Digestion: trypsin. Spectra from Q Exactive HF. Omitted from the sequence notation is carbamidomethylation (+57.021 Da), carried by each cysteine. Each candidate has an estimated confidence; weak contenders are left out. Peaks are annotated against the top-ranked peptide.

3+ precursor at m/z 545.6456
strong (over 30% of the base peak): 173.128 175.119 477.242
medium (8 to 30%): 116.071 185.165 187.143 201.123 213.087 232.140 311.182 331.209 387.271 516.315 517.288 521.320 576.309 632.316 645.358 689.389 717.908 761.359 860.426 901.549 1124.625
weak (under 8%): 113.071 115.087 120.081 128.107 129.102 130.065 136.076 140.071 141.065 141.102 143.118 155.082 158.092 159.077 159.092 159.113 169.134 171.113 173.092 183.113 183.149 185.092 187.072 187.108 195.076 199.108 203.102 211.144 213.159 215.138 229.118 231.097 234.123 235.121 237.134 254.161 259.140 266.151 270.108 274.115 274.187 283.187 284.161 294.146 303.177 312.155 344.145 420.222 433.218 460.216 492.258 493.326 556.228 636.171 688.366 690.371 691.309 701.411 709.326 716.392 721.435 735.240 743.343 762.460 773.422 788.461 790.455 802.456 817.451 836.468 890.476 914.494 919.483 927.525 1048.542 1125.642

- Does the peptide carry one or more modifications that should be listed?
  No.

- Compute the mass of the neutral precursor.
  1633.915 Da, the result of (m/z minus 1.00728) times 3.

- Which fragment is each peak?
  175.119: y1 +R
274.187: y2 +V
387.271: y3 +L
516.315: y4 +E
645.358: y5 +E
716.392: y6 +A
914.494: y8 +PT
1124.625: y10 +PL
717.908: y13 2+ +PGR
201.123: b2 +SL
721.435: b7
158.092: y1-NH3
183.113: b2-H2O
173.128: a2
311.182: int(PGR)
521.320: int(PGRPL)

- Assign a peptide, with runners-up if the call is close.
  1) SLPGRPLPTAEELVR	99%
Another precursor seems to contribute: ETVEDWVGR/2 at m/z 545.76, with b2 231.097, y2 232.140, y3 331.209, y4 517.288, y5 632.316, y6 761.359, y7 860.426